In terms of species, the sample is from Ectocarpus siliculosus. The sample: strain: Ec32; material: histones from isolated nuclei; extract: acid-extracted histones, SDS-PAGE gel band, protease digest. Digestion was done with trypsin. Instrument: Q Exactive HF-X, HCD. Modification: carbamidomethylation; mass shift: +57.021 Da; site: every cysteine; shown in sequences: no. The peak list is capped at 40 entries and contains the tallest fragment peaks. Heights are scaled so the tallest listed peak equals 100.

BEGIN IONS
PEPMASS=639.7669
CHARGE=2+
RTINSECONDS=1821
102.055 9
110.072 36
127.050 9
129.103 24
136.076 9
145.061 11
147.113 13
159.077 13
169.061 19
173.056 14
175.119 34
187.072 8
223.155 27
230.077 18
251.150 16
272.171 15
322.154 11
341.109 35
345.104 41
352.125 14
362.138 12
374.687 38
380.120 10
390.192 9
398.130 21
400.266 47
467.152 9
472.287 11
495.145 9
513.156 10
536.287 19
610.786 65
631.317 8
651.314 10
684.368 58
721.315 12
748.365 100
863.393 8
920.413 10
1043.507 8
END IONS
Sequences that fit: {"EGN(+0.98)GGDPDTLM(+15.99)R": "confident"}
Modified residues: deamidation on N3 and oxidation on M11; Elemental formula: C49H79N15O23S; Calculated monoisotopic mass: 1277.5194 Da; Precursor mass error: -0.1 ppm; Intensity explained: 58%; Bonds covered: 8 of 11; Source protein: Peptide-methionine (S)-S-oxide reductase (Esi_0004_0262, D8LMK2); Residues: 227-238; Taxon: Ectocarpus siliculosus; Precursor neutral mass: 1277.519 Da; Residues the ladder does not order: E1-G2, N3-G4, T9-L10
Interpreted peaks:
| m/z | ion |
|---|---|
| 748.365 | y6 |
| 684.368 | y6-CH4SO |
| 345.104 | internal-N(+0.98)GGD |
| 374.687 | y6++ |
| 341.109 | b4-H2O |
| 175.119 | y1 |
| 398.130 | b5-H2O |
| 169.061 | b2-H2O |
| 536.287 | y4 |
| 230.077 | internal-GN(+0.98)G |
| 173.056 | internal-GN(+0.98) |
| 159.077 | a2 |
| 145.061 | internal-GN(+0.98)-CO |
| 472.287 | y4-CH4SO |
| 322.154 | y2 |
| 651.314 | y5 |
| 513.156 | b6-H2O |
| 920.413 | y8 |
| 102.055 | a1 |
| 863.393 | y7 |
| 187.072 | b2 |